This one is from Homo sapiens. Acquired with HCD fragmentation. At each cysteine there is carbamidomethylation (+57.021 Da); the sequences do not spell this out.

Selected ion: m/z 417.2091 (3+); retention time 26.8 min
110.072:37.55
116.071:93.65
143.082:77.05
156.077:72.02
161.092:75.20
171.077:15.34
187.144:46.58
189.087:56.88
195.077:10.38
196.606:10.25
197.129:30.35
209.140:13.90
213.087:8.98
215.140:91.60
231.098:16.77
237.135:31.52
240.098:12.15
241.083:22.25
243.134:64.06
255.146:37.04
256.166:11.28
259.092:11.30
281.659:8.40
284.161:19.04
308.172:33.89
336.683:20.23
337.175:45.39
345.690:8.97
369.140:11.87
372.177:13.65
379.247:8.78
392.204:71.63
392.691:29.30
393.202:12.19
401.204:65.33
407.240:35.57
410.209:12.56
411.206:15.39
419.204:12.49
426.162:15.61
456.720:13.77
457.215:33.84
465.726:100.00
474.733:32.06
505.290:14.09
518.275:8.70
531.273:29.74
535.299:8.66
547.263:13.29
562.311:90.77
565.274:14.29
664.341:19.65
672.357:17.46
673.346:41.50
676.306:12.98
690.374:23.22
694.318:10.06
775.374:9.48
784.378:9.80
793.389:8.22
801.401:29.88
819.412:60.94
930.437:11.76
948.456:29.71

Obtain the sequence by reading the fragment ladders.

The neutral mass calculated from the precursor m/z 417.2091 and charge 3+ is 1248.605 Da.

y series, read from the C-terminus, beginning at water plus a proton (19.018):
y1 156.077: +137.059 = H
y2 255.146: +99.069 = V
y3 392.204: +137.058 = H
y4 505.290: +113.086 = L/I
y5 562.311: +57.021 = G
y6 690.374: +128.063 = Q
y7 819.412: +129.038 = E
y8 948.456: +129.044 = E
From the end of the y ladder to the whole peptide (MH+): 301.16 = an unread stretch

From these steps alone: <301.16>EEQGLHVH. Read L as L or I.

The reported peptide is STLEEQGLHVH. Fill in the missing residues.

STL weighs 301.164, for the gap of 301.16.
Its calculated mass is 1248.610 Da, and the precursor gives 1248.605.

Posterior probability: 99%
Explained peaks: 156.077: y1, 255.146: y2, 392.204: y3, 196.606: y3 2+, 505.290: y4, 562.311: y5, 281.659: y5 2+, 690.374: y6, 345.690: y6 2+, 819.412: y7, 410.209: y7 2+, 948.456: y8, 474.733: y8 2+, 531.273: y9 2+, 189.087: b2, 237.135: y2-H2O, 673.346: y6-NH3, 337.175: y6-NH3 2+, 801.401: y7-H2O, 401.204: y7-H2O 2+, 930.437: y8-H2O, 465.726: y8-H2O 2+, 171.077: b2-H2O, 284.161: b3-H2O, 161.092: a2, 411.206: precursor-H2O 3+, 187.144: int(TL-CO), 197.129: int(TL-H2O), 215.140: int(TL), 231.098: int(EE-CO), 241.083: int(EE-H2O), 243.134: int(LE), 259.092: int(EE), 308.172: int(GLH), 372.177: int(LEE), 407.240: int(GLHV), 110.072: immonium H